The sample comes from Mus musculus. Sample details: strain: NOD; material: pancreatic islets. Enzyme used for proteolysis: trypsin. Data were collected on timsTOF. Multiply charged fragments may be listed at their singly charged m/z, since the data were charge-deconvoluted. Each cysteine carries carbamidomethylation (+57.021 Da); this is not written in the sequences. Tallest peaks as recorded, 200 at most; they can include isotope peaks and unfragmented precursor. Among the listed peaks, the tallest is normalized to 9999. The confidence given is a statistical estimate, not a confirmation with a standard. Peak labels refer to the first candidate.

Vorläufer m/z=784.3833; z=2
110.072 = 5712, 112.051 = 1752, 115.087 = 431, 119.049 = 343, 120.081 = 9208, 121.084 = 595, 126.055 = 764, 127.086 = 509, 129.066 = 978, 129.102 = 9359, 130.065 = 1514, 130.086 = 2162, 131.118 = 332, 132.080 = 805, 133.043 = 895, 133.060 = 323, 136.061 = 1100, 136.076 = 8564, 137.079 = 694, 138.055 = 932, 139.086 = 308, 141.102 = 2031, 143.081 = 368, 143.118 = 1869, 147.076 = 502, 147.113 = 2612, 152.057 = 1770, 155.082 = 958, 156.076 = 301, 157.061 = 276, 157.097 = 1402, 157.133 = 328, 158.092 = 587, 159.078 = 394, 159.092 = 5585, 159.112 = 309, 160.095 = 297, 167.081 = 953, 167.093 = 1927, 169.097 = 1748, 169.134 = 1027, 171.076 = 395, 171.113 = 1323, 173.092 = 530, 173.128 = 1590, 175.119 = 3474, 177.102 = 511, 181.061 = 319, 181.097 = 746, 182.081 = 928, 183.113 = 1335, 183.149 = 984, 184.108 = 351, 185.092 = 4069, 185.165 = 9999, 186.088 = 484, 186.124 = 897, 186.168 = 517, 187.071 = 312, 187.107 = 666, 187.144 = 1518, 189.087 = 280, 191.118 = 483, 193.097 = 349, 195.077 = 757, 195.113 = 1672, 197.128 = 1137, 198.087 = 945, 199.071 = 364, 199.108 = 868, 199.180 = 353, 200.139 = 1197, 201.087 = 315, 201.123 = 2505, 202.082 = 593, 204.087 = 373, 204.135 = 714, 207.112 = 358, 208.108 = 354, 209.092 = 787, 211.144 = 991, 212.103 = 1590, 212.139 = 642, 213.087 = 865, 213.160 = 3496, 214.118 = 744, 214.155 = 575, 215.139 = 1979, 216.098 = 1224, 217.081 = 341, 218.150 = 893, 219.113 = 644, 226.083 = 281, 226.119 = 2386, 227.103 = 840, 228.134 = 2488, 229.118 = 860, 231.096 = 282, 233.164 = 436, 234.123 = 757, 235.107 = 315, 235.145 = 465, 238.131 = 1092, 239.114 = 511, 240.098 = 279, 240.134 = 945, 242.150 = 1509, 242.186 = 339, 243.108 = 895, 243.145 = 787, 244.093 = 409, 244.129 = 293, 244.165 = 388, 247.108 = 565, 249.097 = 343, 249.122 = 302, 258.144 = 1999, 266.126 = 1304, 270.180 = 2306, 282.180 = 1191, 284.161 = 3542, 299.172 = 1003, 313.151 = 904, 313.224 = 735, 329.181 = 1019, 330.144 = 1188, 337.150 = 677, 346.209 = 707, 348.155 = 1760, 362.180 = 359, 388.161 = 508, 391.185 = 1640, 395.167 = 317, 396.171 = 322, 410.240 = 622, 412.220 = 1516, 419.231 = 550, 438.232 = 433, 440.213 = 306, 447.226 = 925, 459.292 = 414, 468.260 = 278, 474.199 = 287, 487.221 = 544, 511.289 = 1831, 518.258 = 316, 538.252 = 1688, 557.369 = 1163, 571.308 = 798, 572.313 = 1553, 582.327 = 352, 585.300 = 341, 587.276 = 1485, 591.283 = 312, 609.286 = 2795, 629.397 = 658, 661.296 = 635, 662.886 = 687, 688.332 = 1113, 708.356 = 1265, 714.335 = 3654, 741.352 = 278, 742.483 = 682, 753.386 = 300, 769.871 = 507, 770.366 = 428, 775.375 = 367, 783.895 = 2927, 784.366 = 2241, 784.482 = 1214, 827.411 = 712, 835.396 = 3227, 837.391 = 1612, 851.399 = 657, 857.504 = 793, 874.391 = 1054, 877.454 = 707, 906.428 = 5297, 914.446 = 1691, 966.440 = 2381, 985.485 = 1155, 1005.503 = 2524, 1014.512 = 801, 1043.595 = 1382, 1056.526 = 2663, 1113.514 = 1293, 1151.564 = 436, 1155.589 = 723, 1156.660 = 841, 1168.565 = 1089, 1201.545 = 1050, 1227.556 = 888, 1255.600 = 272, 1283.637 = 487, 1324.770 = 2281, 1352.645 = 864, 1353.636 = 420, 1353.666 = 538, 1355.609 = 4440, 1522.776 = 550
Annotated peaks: 147.113 y1 | 391.185 y3 | 538.252 y4 | 609.286 y5 | 708.356 y6 | 837.391 y7 | 966.440 y8 | 1113.514 y9 | 1227.556 y10 | 1355.609 y12 | 213.160 b2 | 270.180 b3 | 129.102 y1-H2O | 130.086 y1-NH3 | 258.144 y2-H2O | 591.283 y5-H2O | 438.232 b5-NH3 | 585.300 b6-NH3 | 714.335 b7-NH3 | 185.165 a2 | 242.186 a3 | 775.375 prec-H2O(2+) | 228.134 internal VGA | 243.108 internal GAN | 447.226 internal EVAF | 120.081 F immonium | 121.084 F immonium isotope | 186.168 a2 isotope
Peptide call: LVGANFEEVAFDEK
Conf.: near certain, 99%
Close rivals: none in contention
Modified residues: none
Calculated mass: 1566.7566 Da
Precursor error: -2.9 ppm
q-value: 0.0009
Protein match: Protein disulfide-isomerase (P4hb, P09103)
Species: Mus musculus
Termini: one end was not made by the enzyme